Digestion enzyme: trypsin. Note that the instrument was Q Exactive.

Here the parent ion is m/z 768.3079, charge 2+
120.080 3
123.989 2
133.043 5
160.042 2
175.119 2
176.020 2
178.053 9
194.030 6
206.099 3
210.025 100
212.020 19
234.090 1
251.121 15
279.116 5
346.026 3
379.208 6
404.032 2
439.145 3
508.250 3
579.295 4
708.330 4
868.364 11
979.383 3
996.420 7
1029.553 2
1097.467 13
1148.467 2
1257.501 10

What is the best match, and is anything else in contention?
1) MFC[Carbamidomethyl]TQC[Carbamidomethyl]EAEGFR | high

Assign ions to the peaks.
251.121 a2 | 1097.467 y9 | 868.364 y7 | 1257.501 y10 | 996.420 y8 | 379.208 y3 | 133.043 immonium C(cam) | 279.116 b2 | 708.330 y6 | 439.145 b3 | 120.080 immonium F | 508.250 y4 | 175.119 y1

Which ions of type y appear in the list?
y1, y3, y4, y6, y7, y8, y9 and y10.